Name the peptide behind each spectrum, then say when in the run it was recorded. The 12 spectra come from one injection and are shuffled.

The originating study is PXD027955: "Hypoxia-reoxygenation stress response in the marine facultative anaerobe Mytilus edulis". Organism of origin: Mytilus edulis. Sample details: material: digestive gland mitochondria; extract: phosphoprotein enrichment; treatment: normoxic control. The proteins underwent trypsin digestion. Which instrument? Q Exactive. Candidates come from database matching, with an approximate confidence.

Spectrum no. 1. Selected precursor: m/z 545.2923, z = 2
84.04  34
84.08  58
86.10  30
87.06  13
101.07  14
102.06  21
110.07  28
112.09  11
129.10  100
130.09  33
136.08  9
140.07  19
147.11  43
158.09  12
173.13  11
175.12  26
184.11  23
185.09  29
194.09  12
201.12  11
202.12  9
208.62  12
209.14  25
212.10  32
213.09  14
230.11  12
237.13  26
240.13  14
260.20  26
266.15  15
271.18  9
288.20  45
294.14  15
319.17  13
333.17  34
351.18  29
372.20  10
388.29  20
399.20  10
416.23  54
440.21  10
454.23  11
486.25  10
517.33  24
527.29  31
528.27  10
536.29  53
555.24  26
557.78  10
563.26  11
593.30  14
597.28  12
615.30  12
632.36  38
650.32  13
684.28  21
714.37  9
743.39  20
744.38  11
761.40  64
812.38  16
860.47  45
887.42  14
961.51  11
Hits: {"QTVEDEKLK": "99%"}
Peak annotations:
84.04  34 = immonium E-H2O
84.08  58 = immonium K-NH3
86.10  30 = immonium L/I
87.06  13 = ?
101.07  14 = a1+
102.06  21 = immonium E
110.07  28 = ?
112.09  11 = ?
129.10  100 = y1-H2O+
130.09  33 = y1-NH3+
136.08  9 = ?
140.07  19 = ?
147.11  43 = y1+
158.09  12 = ?
173.13  11 = ?
175.12  26 = ?
184.11  23 = ?
185.09  29 = ?
194.09  12 = ?
201.12  11 = ?
202.12  9 = a2+
208.62  12 = ?
209.14  25 = ?
212.10  32 = b2-H2O+
213.09  14 = b2-NH3+
230.11  12 = b2+
237.13  26 = ?
240.13  14 = ?
260.20  26 = y2+
266.15  15 = ?
271.18  9 = ?
288.20  45 = ?
294.14  15 = ?
319.17  13 = ?
333.17  34 = ?
351.18  29 = ?
372.20  10 = y6-H2O++
388.29  20 = y3+
399.20  10 = ?
416.23  54 = ?
440.21  10 = b4-H2O+
454.23  11 = ?
486.25  10 = ?
517.33  24 = y4+
527.29  31 = ?
528.27  10 = ?
536.29  53 = precursor-H2O++
555.24  26 = b5-H2O+
557.78  10 = ?
563.26  11 = ?
593.30  14 = ?
597.28  12 = ?
615.30  12 = ?
632.36  38 = y5+
650.32  13 = ?
684.28  21 = b6-H2O+
714.37  9 = ?
743.39  20 = y6-H2O+
744.38  11 = ?
761.40  64 = y6+
812.38  16 = b7-H2O+
860.47  45 = y7+
887.42  14 = ?
961.51  11 = y8+
Retention time: 19.1 min

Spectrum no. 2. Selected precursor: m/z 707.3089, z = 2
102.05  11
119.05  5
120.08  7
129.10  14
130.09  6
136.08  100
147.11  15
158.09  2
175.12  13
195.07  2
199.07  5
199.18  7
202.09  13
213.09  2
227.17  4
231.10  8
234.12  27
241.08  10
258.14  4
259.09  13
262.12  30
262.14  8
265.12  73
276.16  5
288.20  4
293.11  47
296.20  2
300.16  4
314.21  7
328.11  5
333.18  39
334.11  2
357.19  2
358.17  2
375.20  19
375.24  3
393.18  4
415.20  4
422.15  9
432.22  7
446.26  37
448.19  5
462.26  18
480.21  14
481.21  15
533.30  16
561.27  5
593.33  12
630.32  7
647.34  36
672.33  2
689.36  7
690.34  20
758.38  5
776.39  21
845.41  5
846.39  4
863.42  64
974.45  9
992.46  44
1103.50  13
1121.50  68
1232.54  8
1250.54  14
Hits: {"YEEESENASSLR": "99%"}
Peak annotations:
102.05  11 = immonium E
119.05  5 = ?
120.08  7 = ?
129.10  14 = ?
130.09  6 = ?
136.08  100 = immonium Y
147.11  15 = ?
158.09  2 = y1-NH3+
175.12  13 = y1+
195.07  2 = ?
199.07  5 = ?
199.18  7 = ?
202.09  13 = ?
213.09  2 = ?
227.17  4 = ?
231.10  8 = internal EE-CO
234.12  27 = ?
241.08  10 = internal EE-H2O
258.14  4 = ?
259.09  13 = internal EE
262.12  30 = ?
262.14  8 = ?
265.12  73 = a2+
276.16  5 = ?
288.20  4 = y2+
293.11  47 = b2+
296.20  2 = ?
300.16  4 = ?
314.21  7 = ?
328.11  5 = ?
333.18  39 = ?
334.11  2 = ?
357.19  2 = ?
358.17  2 = ?
375.20  19 = ?
375.24  3 = ?
393.18  4 = ?
415.20  4 = ?
422.15  9 = b3+
432.22  7 = ?
446.26  37 = ?
448.19  5 = ?
462.26  18 = y4+
480.21  14 = ?
481.21  15 = ?
533.30  16 = y5+
561.27  5 = ?
593.33  12 = ?
630.32  7 = y6-NH3+
647.34  36 = y6+
672.33  2 = ?
689.36  7 = ?
690.34  20 = ?
758.38  5 = y7-H2O+
776.39  21 = y7+
845.41  5 = y8-H2O+
846.39  4 = y8-NH3+
863.42  64 = y8+
974.45  9 = y9-H2O+
992.46  44 = y9+
1103.50  13 = y10-H2O+
1121.50  68 = y10+
1232.54  8 = y11-H2O+
1250.54  14 = y11+
Retention time: 39.3 min

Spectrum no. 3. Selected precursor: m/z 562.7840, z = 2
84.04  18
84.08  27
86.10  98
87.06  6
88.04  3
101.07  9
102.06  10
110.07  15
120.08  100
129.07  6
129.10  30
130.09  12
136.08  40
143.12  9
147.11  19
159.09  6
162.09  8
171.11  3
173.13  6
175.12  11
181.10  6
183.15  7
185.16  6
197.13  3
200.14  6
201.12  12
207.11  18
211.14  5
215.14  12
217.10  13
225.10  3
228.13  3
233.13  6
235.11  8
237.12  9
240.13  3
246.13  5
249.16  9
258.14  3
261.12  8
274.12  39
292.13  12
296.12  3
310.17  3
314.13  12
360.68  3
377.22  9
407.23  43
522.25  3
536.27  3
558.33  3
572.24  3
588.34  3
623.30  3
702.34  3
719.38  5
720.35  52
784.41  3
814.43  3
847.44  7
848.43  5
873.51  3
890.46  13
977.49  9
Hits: {"FSGLPTDPYK": "99%"}
Peak annotations:
84.04  18 = ?
84.08  27 = immonium K-NH3
86.10  98 = immonium L/I
87.06  6 = ?
88.04  3 = immonium D
101.07  9 = ?
102.06  10 = ?
110.07  15 = ?
120.08  100 = immonium F
129.07  6 = ?
129.10  30 = y1-H2O+
130.09  12 = y1-NH3+
136.08  40 = immonium Y
143.12  9 = internal GL-CO
147.11  19 = y1+
159.09  6 = ?
162.09  8 = ?
171.11  3 = internal GL
173.13  6 = ?
175.12  11 = ?
181.10  6 = ?
183.15  7 = internal LP-CO
185.16  6 = ?
197.13  3 = ?
200.14  6 = ?
201.12  12 = ?
207.11  18 = a2+
211.14  5 = internal LP
215.14  12 = ?
217.10  13 = b2-H2O+
225.10  3 = ?
228.13  3 = ?
233.13  6 = internal PY-CO
235.11  8 = b2+
237.12  9 = ?
240.13  3 = internal SGL-H2O
246.13  5 = ?
249.16  9 = ?
258.14  3 = internal SGL
261.12  8 = internal PY
274.12  39 = b3-H2O+
292.13  12 = b3+
296.12  3 = internal PTD-H2O
310.17  3 = y2+
314.13  12 = internal PTD
360.68  3 = y6++
377.22  9 = ?
407.23  43 = y3+
522.25  3 = y4+
536.27  3 = ?
558.33  3 = ?
572.24  3 = ?
588.34  3 = ?
623.30  3 = y5+
702.34  3 = y6-H2O+
719.38  5 = ?
720.35  52 = y6+
784.41  3 = ?
814.43  3 = ?
847.44  7 = ?
848.43  5 = ?
873.51  3 = ?
890.46  13 = y8+
977.49  9 = y9+
Retention time: 73.5 min

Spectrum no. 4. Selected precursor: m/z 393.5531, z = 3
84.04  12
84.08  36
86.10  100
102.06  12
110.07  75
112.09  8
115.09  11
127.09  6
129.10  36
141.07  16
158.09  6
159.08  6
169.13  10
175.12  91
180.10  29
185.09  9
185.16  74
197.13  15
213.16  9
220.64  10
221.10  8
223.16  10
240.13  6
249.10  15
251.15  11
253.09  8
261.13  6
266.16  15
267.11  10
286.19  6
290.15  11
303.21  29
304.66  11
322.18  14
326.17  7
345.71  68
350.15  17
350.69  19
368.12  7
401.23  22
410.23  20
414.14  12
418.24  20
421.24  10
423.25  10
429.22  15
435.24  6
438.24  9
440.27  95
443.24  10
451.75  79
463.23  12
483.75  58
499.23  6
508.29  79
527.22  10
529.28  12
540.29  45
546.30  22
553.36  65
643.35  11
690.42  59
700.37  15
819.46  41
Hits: {"VLM[Oxidation]EHIHKR": "99%"}
Peak annotations:
84.04  12 = immonium E-H2O
84.08  36 = immonium K-NH3
86.10  100 = immonium L/I
102.06  12 = immonium E
110.07  75 = immonium H
112.09  8 = immonium R-NH3
115.09  11 = ?
127.09  6 = ?
129.10  36 = ?
141.07  16 = ?
158.09  6 = y1-NH3+
159.08  6 = ?
169.13  10 = ?
175.12  91 = y1+
180.10  29 = ?
185.09  9 = ?
185.16  74 = a2+
197.13  15 = ?
213.16  9 = b2+
220.64  10 = y3++
221.10  8 = ?
223.16  10 = internal HI-CO
240.13  6 = ?
249.10  15 = internal EH-H2O
251.15  11 = internal HI
253.09  8 = ?
261.13  6 = internal LM[Oxidation]
266.16  15 = internal HK
267.11  10 = internal EH
286.19  6 = y2-NH3+
290.15  11 = ?
303.21  29 = y2+
304.66  11 = ?
322.18  14 = ?
326.17  7 = ?
345.71  68 = y5++
350.15  17 = ?
350.69  19 = ?
368.12  7 = ?
401.23  22 = y6-H2O++
410.23  20 = y6++
414.14  12 = internal M[Oxidation]EH
418.24  20 = ?
421.24  10 = ?
423.25  10 = y3-NH3+
429.22  15 = ?
435.24  6 = ?
438.24  9 = ?
440.27  95 = y3+
443.24  10 = ?
451.75  79 = y7-CH4SO++
463.23  12 = ?
483.75  58 = y7++
499.23  6 = ?
508.29  79 = y8-CH4SO++
527.22  10 = internal LM[Oxidation]EH
529.28  12 = ?
540.29  45 = y8++
546.30  22 = ?
553.36  65 = y4+
643.35  11 = ?
690.42  59 = y5+
700.37  15 = ?
819.46  41 = y6+
Retention time: 11.7 min

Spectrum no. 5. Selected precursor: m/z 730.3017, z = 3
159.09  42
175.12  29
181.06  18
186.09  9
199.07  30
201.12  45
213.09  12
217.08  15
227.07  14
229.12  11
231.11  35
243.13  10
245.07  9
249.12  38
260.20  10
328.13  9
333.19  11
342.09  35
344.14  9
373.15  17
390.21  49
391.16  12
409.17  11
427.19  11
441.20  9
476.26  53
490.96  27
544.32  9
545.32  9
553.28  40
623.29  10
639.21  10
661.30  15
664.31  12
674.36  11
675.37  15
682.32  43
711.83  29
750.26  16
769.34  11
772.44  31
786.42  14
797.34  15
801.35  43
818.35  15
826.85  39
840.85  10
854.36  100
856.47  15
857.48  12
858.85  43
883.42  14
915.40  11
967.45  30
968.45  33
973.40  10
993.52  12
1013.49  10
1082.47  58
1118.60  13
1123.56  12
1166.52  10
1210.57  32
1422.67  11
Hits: {"EDDLDDM[Oxidation]EKDLGDEYGWK": "99%"}
Peak annotations:
159.09  42 = immonium W
175.12  29 = ?
181.06  18 = ?
186.09  9 = ?
199.07  30 = ?
201.12  45 = internal DL-CO
213.09  12 = ?
217.08  15 = a2+
227.07  14 = b2-H2O+
229.12  11 = internal DL
231.11  35 = ?
243.13  10 = ?
245.07  9 = b2+
249.12  38 = ?
260.20  10 = ?
328.13  9 = ?
333.19  11 = y2+
342.09  35 = b3-H2O+
344.14  9 = internal DDL
373.15  17 = ?
390.21  49 = y3+
391.16  12 = ?
409.17  11 = ?
427.19  11 = ?
441.20  9 = ?
476.26  53 = ?
490.96  27 = ?
544.32  9 = ?
545.32  9 = ?
553.28  40 = y4+
623.29  10 = ?
639.21  10 = ?
661.30  15 = y11-H2O++
664.31  12 = y5-H2O+
674.36  11 = ?
675.37  15 = ?
682.32  43 = y5+
711.83  29 = ?
750.26  16 = ?
769.34  11 = y13-CH4SO++
772.44  31 = ?
786.42  14 = ?
797.34  15 = y6+
801.35  43 = y13++
818.35  15 = ?
826.85  39 = y14-CH4SO++
840.85  10 = ?
854.36  100 = y7+
856.47  15 = ?
857.48  12 = ?
858.85  43 = y14++
883.42  14 = ?
915.40  11 = y15++
967.45  30 = y8+
968.45  33 = y8+ 13C
973.40  10 = ?
993.52  12 = ?
1013.49  10 = ?
1082.47  58 = y9+
1118.60  13 = ?
1123.56  12 = ?
1166.52  10 = ?
1210.57  32 = y10+
1422.67  11 = ?
Retention time: 101.1 min

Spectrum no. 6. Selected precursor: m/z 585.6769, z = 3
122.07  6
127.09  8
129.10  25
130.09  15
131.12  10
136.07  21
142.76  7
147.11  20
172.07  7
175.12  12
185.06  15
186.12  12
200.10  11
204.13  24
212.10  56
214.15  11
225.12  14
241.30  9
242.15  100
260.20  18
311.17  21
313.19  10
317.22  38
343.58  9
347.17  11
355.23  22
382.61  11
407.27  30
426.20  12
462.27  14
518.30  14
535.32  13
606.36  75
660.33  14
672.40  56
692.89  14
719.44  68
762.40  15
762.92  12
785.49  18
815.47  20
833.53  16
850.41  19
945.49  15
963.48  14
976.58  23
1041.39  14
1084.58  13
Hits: {"LQIPNVNGSLLAQFLK": "99%"}
Peak annotations:
122.07  6 = ?
127.09  8 = ?
129.10  25 = y1-H2O+
130.09  15 = y1-NH3+
131.12  10 = ?
136.07  21 = ?
142.76  7 = ?
147.11  20 = y1+
172.07  7 = internal NG
175.12  12 = ?
185.06  15 = ?
186.12  12 = ?
200.10  11 = internal AQ
204.13  24 = y3++
212.10  56 = internal PN
214.15  11 = a2+
225.12  14 = b2-NH3+
241.30  9 = ?
242.15  100 = b2+
260.20  18 = y2+
311.17  21 = internal PNV
313.19  10 = internal LAQ
317.22  38 = ?
343.58  9 = ?
347.17  11 = internal AQF
355.23  22 = b3+
382.61  11 = ?
407.27  30 = y3+
426.20  12 = ?
462.27  14 = ?
518.30  14 = y4-NH3+
535.32  13 = y4+
606.36  75 = y5+
660.33  14 = ?
672.40  56 = ?
692.89  14 = ?
719.44  68 = y6+
762.40  15 = ?
762.92  12 = ?
785.49  18 = ?
815.47  20 = ?
833.53  16 = ?
850.41  19 = ?
945.49  15 = ?
963.48  14 = ?
976.58  23 = y9+
1041.39  14 = ?
1084.58  13 = ?
Retention time: 142.2 min

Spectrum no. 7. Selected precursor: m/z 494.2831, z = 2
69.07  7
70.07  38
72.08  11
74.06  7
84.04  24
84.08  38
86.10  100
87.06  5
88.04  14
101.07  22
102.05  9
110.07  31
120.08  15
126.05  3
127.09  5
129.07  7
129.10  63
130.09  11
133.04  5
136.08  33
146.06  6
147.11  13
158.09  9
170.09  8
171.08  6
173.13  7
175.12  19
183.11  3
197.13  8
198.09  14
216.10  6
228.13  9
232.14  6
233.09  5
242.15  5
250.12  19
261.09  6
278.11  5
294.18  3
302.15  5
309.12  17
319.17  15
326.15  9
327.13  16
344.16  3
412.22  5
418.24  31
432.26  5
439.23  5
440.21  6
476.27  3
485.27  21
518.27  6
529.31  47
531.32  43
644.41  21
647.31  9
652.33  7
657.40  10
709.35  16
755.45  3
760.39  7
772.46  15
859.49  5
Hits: {"QSQIIVSGR": "99%"}
Peak annotations:
69.07  7 = ?
70.07  38 = ?
72.08  11 = immonium V
74.06  7 = ?
84.04  24 = immonium Q-NH3
84.08  38 = ?
86.10  100 = immonium L/I
87.06  5 = ?
88.04  14 = ?
101.07  22 = a1+
102.05  9 = ?
110.07  31 = ?
120.08  15 = ?
126.05  3 = ?
127.09  5 = ?
129.07  7 = ?
129.10  63 = ?
130.09  11 = ?
133.04  5 = ?
136.08  33 = ?
146.06  6 = ?
147.11  13 = ?
158.09  9 = y1-NH3+
170.09  8 = ?
171.08  6 = ?
173.13  7 = ?
175.12  19 = y1+
183.11  3 = ?
197.13  8 = ?
198.09  14 = b2-H2O+
216.10  6 = b2+
228.13  9 = ?
232.14  6 = y2+
233.09  5 = ?
242.15  5 = internal QI
250.12  19 = ?
261.09  6 = ?
278.11  5 = ?
294.18  3 = ?
302.15  5 = y3-NH3+
309.12  17 = ?
319.17  15 = y3+
326.15  9 = b3-H2O+
327.13  16 = b3-NH3+
344.16  3 = b3+
412.22  5 = ?
418.24  31 = y4+
432.26  5 = ?
439.23  5 = b4-H2O+
440.21  6 = b4-NH3+
476.27  3 = ?
485.27  21 = precursor-H2O++
518.27  6 = ?
529.31  47 = ?
531.32  43 = y5+
644.41  21 = y6+
647.31  9 = ?
652.33  7 = ?
657.40  10 = ?
709.35  16 = ?
755.45  3 = y7-NH3+
760.39  7 = ?
772.46  15 = y7+
859.49  5 = y8+
Retention time: 31.5 min

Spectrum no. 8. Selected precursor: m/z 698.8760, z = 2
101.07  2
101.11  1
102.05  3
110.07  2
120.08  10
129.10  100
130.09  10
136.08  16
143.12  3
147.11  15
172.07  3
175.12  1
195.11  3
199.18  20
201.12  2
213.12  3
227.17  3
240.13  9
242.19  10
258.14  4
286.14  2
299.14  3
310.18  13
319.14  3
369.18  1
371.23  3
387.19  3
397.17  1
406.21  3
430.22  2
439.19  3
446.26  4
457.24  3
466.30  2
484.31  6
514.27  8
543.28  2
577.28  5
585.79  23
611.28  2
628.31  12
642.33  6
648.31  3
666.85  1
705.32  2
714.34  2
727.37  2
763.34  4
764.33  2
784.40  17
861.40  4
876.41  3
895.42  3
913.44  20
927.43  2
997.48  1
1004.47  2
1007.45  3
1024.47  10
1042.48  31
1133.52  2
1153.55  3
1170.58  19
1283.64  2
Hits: {"ILKEEGVNGFYK": "99%"}
Peak annotations:
101.07  2 = ?
101.11  1 = immonium K
102.05  3 = immonium E
110.07  2 = ?
120.08  10 = immonium F
129.10  100 = y1-H2O+
130.09  10 = y1-NH3+
136.08  16 = immonium Y
143.12  3 = ?
147.11  15 = y1+
172.07  3 = internal NG
175.12  1 = ?
195.11  3 = ?
199.18  20 = a2+
201.12  2 = ?
213.12  3 = ?
227.17  3 = b2+
240.13  9 = internal KE-H2O
242.19  10 = internal LK
258.14  4 = internal KE
286.14  2 = internal EGV
299.14  3 = ?
310.18  13 = y2+
319.14  3 = internal NGF
369.18  1 = internal KEE-H2O
371.23  3 = internal LKE
387.19  3 = internal KEE
397.17  1 = ?
406.21  3 = ?
430.22  2 = ?
439.19  3 = ?
446.26  4 = ?
457.24  3 = y3+
466.30  2 = b4-H2O+
484.31  6 = b4+
514.27  8 = y4+
543.28  2 = ?
577.28  5 = y10-NH3++
585.79  23 = y10++
611.28  2 = y5-NH3+
628.31  12 = y5+
642.33  6 = y11++
648.31  3 = ?
666.85  1 = ?
705.32  2 = ?
714.34  2 = ?
727.37  2 = y6+
763.34  4 = ?
764.33  2 = ?
784.40  17 = y7+
861.40  4 = ?
876.41  3 = ?
895.42  3 = y8-H2O+
913.44  20 = y8+
927.43  2 = ?
997.48  1 = ?
1004.47  2 = ?
1007.45  3 = ?
1024.47  10 = y9-H2O+
1042.48  31 = y9+
1133.52  2 = ?
1153.55  3 = y10-NH3+
1170.58  19 = y10+
1283.64  2 = ?
Retention time: 57.9 min

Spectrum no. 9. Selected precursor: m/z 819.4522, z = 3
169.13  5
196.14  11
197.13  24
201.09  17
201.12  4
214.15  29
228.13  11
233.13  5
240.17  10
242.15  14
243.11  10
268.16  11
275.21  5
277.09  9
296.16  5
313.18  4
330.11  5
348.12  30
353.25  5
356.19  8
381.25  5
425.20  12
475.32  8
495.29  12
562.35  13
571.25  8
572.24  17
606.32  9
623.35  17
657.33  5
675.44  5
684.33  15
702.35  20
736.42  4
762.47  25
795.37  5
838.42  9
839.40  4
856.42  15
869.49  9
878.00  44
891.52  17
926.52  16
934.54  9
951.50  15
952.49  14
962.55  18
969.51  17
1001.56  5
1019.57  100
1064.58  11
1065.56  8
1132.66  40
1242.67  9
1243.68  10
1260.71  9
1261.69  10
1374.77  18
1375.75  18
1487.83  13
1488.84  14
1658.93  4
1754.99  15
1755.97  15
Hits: {"QIAEM[Oxidation]LPGILNQLGAESLSSLKK": "99%"}
Peak annotations:
169.13  5 = ?
196.14  11 = ?
197.13  24 = ?
201.09  17 = internal AE
201.12  4 = internal SL
214.15  29 = a2+
228.13  11 = internal LN
233.13  5 = ?
240.17  10 = ?
242.15  14 = b2+
243.11  10 = internal NQ
268.16  11 = internal LPG
275.21  5 = y2+
277.09  9 = internal EM[Oxidation]
296.16  5 = b3-NH3+
313.18  4 = b3+
330.11  5 = internal AEM[Oxidation]-H2O
348.12  30 = internal AEM[Oxidation]
353.25  5 = ?
356.19  8 = internal LNQ
381.25  5 = internal LPGI
425.20  12 = b4-NH3+
475.32  8 = y4+
495.29  12 = internal PGILN
562.35  13 = y5+
571.25  8 = b5-H2O+
572.24  17 = b5-NH3+
606.32  9 = ?
623.35  17 = internal PGILNQ
657.33  5 = ?
675.44  5 = y6+
684.33  15 = b6-H2O+
702.35  20 = b6+
736.42  4 = ?
762.47  25 = y7+
795.37  5 = ?
838.42  9 = b8-H2O+
839.40  4 = b8-NH3+
856.42  15 = b8+
869.49  9 = y17-NH3++
878.00  44 = y17++
891.52  17 = y8+
926.52  16 = ?
934.54  9 = y18++
951.50  15 = b9-H2O+
952.49  14 = b9-NH3+
962.55  18 = y9+
969.51  17 = b9+
1001.56  5 = y10-H2O+
1019.57  100 = y10+
1064.58  11 = b10-H2O+
1065.56  8 = b10-NH3+
1132.66  40 = y11+
1242.67  9 = ?
1243.68  10 = y12-NH3+
1260.71  9 = y12+
1261.69  10 = ?
1374.77  18 = ?
1375.75  18 = ?
1487.83  13 = y14+
1488.84  14 = y14+ 13C
1658.93  4 = ?
1754.99  15 = y17+
1755.97  15 = ?
Retention time: 132.2 min

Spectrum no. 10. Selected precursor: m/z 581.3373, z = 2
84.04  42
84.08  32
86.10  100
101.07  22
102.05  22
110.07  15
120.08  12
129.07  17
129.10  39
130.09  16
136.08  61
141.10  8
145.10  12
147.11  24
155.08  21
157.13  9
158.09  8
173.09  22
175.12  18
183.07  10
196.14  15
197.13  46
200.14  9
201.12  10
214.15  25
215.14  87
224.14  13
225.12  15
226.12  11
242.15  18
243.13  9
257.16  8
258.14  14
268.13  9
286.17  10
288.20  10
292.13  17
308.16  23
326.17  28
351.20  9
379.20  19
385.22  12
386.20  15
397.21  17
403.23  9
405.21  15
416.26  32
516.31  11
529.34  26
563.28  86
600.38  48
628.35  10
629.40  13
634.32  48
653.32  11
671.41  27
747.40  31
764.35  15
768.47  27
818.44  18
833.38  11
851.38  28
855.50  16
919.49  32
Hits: {"QLYQIIQQK": "99%"}
Peak annotations:
84.04  42 = immonium Q-NH3
84.08  32 = immonium K-NH3
86.10  100 = immonium L/I
101.07  22 = a1+
102.05  22 = ?
110.07  15 = ?
120.08  12 = ?
129.07  17 = ?
129.10  39 = y1-H2O+
130.09  16 = y1-NH3+
136.08  61 = immonium Y
141.10  8 = ?
145.10  12 = ?
147.11  24 = y1+
155.08  21 = ?
157.13  9 = ?
158.09  8 = ?
173.09  22 = ?
175.12  18 = ?
183.07  10 = ?
196.14  15 = ?
197.13  46 = ?
200.14  9 = ?
201.12  10 = ?
214.15  25 = a2+
215.14  87 = ?
224.14  13 = b2-H2O+
225.12  15 = b2-NH3+
226.12  11 = ?
242.15  18 = b2+
243.13  9 = ?
257.16  8 = y2-H2O+
258.14  14 = y2-NH3+
268.13  9 = ?
286.17  10 = ?
288.20  10 = ?
292.13  17 = ?
308.16  23 = ?
326.17  28 = ?
351.20  9 = ?
379.20  19 = ?
385.22  12 = y3-H2O+
386.20  15 = y3-NH3+
397.21  17 = ?
403.23  9 = y3+
405.21  15 = b3+
416.26  32 = ?
516.31  11 = y4+
529.34  26 = ?
563.28  86 = ?
600.38  48 = ?
628.35  10 = b5-H2O+
629.40  13 = ?
634.32  48 = ?
653.32  11 = ?
671.41  27 = ?
747.40  31 = ?
764.35  15 = ?
768.47  27 = ?
818.44  18 = ?
833.38  11 = ?
851.38  28 = ?
855.50  16 = ?
919.49  32 = ?
Further peaks fit a co-eluting peptide: EITALAPSTMK [z=2] - b2+ 243.13, y3+ 379.20, y5+ 563.28, y6+ 634.32, y7+ 747.40, y8+ 818.44, y9+ 919.49
Retention time: 65.2 min

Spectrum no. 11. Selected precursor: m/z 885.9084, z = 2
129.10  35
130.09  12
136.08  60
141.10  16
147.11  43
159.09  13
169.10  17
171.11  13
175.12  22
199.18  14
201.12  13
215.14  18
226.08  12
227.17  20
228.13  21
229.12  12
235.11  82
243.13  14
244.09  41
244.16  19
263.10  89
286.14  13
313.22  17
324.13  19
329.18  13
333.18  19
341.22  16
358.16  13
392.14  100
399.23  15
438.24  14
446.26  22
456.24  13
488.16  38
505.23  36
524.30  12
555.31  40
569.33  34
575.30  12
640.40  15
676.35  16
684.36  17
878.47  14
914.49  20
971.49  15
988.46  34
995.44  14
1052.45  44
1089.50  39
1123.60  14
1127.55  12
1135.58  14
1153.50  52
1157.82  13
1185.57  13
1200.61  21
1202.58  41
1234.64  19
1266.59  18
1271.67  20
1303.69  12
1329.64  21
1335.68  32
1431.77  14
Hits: {"DFEILTGGDM[Oxidation]TEIGEK": "99%"}
Peak annotations:
129.10  35 = y1-H2O+
130.09  12 = y1-NH3+
136.08  60 = ?
141.10  16 = ?
147.11  43 = y1+
159.09  13 = ?
169.10  17 = ?
171.11  13 = ?
175.12  22 = ?
199.18  14 = ?
201.12  13 = ?
215.14  18 = ?
226.08  12 = ?
227.17  20 = ?
228.13  21 = ?
229.12  12 = ?
235.11  82 = a2+
243.13  14 = ?
244.09  41 = ?
244.16  19 = ?
263.10  89 = b2+
286.14  13 = ?
313.22  17 = ?
324.13  19 = ?
329.18  13 = internal LTGG
333.18  19 = y3+
341.22  16 = ?
358.16  13 = ?
392.14  100 = b3+
399.23  15 = ?
438.24  14 = ?
446.26  22 = y4+
456.24  13 = ?
488.16  38 = ?
505.23  36 = b4+
524.30  12 = ?
555.31  40 = ?
569.33  34 = ?
575.30  12 = y5+
640.40  15 = ?
676.35  16 = y6+
684.36  17 = ?
878.47  14 = ?
914.49  20 = ?
971.49  15 = ?
988.46  34 = y10-CH4SO+
995.44  14 = y9+
1052.45  44 = y10+
1089.50  39 = y11-CH4SO+
1123.60  14 = ?
1127.55  12 = ?
1135.58  14 = ?
1153.50  52 = y11+
1157.82  13 = ?
1185.57  13 = ?
1200.61  21 = ?
1202.58  41 = y12-CH4SO+
1234.64  19 = ?
1266.59  18 = y12+
1271.67  20 = ?
1303.69  12 = ?
1329.64  21 = ?
1335.68  32 = ?
1431.77  14 = ?
Retention time: 111.3 min

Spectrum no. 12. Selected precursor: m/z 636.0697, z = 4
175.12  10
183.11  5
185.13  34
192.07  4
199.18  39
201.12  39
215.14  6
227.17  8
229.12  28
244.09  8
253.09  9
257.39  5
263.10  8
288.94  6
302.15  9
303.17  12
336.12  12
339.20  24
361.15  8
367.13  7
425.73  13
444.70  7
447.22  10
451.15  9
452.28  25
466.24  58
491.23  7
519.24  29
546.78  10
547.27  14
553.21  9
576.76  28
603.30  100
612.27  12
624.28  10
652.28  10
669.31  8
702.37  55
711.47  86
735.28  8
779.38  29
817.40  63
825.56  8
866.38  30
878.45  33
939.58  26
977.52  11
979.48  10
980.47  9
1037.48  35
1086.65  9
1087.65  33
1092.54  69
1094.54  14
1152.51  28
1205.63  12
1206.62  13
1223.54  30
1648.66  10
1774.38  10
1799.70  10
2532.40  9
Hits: {"LLWDHNVVDILADGYDVHYGAR": "99%"}
Peak annotations:
175.12  10 = y1+
183.11  5 = ?
185.13  34 = internal LA
192.07  4 = ?
199.18  39 = a2+
201.12  39 = internal DI-CO
215.14  6 = ?
227.17  8 = b2+
229.12  28 = internal DI
244.09  8 = internal ADG
253.09  9 = internal DH
257.39  5 = ?
263.10  8 = ?
288.94  6 = ?
302.15  9 = y5++
303.17  12 = y3+
336.12  12 = internal DGY
339.20  24 = ?
361.15  8 = ?
367.13  7 = internal DHN
425.73  13 = ?
444.70  7 = ?
447.22  10 = ?
451.15  9 = internal DGYD
452.28  25 = ?
466.24  58 = y4+
491.23  7 = ?
519.24  29 = y9++
546.78  10 = b9++
547.27  14 = b9++ 13C
553.21  9 = internal WDHN
576.76  28 = y10++
603.30  100 = y5+
612.27  12 = y11++
624.28  10 = ?
652.28  10 = ?
669.31  8 = ?
702.37  55 = y6+
711.47  86 = ?
735.28  8 = ?
779.38  29 = b6+
817.40  63 = y7+
825.56  8 = ?
866.38  30 = ?
878.45  33 = b7+
939.58  26 = ?
977.52  11 = b8+
979.48  10 = ?
980.47  9 = y8+
1037.48  35 = y9+
1086.65  9 = ?
1087.65  33 = ?
1092.54  69 = b9+
1094.54  14 = ?
1152.51  28 = y10+
1205.63  12 = b10+
1206.62  13 = ?
1223.54  30 = y11+
1648.66  10 = ?
1774.38  10 = ?
1799.70  10 = ?
2532.40  9 = ?
Retention time: 135.9 min